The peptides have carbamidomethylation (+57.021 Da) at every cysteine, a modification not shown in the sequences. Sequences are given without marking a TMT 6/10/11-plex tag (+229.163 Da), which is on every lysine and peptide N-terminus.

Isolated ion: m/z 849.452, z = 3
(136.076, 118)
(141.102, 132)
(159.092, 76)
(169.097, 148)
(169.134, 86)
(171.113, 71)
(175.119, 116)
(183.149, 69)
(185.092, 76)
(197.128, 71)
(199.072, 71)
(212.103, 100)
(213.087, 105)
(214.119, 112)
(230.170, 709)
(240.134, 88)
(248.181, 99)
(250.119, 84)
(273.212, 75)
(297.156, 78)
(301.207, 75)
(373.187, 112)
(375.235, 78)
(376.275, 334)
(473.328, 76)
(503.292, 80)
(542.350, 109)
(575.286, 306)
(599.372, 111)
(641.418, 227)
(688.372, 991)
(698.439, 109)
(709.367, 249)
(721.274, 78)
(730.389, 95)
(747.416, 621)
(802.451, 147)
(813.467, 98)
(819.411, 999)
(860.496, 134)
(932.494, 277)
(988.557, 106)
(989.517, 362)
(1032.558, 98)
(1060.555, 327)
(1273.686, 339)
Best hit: EESLMLGAVNPSTGALPFQSLR
Estimated confidence: secure
Modifications: only the fixed ones
Elemental formula: C109[13C]4H185N28[15N]O35S
Matched intensity: 68%
Bonds covered: 12 of 21
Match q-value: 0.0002
Source protein: Guanidino acid hydrolase, mitochondrial (Agmat, A2AS89)
Taxon: Mus musculus
Measured neutral mass: 2545.334 Da
Order not fixed by the main ion series: E1-S3, V9-T13, G14-A15, P17-F18, S20-L21
Peak assignments: 175.119: y1 +R, 375.235: y3 +SL, 503.292: y4 +Q, 747.416: y6 +PF, 860.496: y7 +L, 988.557: y9 +GA, 575.286: b3 +EES, 688.372: b4 +L, 819.411: b5 +M, 932.494: b6 +L, 989.517: b7 +G, 1060.555: b8 +A, 730.389: y6-17, 1032.558: a8, 1273.686: parent^2, 171.113: LG internal, 185.092: PS internal, 212.103: NP internal, 214.119: VN internal, 373.187: PFQ internal, 230.170: tag ion

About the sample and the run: Sample from Mus musculus. Sample details: material: liver. Protein digestion was performed with trypsin. The peptides were measured on Q Exactive HF.